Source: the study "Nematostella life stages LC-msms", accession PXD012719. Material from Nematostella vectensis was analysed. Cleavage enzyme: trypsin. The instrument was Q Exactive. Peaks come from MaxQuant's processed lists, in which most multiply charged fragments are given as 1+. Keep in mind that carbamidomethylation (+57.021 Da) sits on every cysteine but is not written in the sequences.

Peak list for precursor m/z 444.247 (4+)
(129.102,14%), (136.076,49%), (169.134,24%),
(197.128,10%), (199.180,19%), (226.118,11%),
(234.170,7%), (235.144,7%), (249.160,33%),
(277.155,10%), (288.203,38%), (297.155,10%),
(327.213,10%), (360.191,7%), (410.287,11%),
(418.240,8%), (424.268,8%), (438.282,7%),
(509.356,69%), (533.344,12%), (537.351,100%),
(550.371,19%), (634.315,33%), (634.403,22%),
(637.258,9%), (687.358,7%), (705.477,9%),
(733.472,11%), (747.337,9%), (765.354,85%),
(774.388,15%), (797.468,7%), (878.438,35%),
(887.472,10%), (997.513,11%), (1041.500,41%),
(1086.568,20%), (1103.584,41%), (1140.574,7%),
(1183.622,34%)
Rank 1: VARPLPVYIMTDRDK
Match confidence: near certain
Elemental formula: C79H132N22O22S
Matched intensity: 68%
Bonds covered: 9 of 14
Protein's organism: Nematostella vectensis
Order taken from the database: V1-R3, T11-D12, R13-K15
Annotation: 418.240: y3, 634.315: y5, 765.354: y6, 878.438: y7, 1041.500: y8, 1140.574: y9, 327.213: b3, 424.268: b4, 537.351: b5, 634.403: b6, 733.472: b7, 129.102: y1-H2O, 747.337: y6-H2O, 509.356: a5, 705.477: a7, 169.134: internal PV-CO, 197.128: internal PV, 249.160: internal YI-CO, 277.155: internal YI, 360.191: internal PVY, 438.282: internal ARPL, 136.076: immonium Y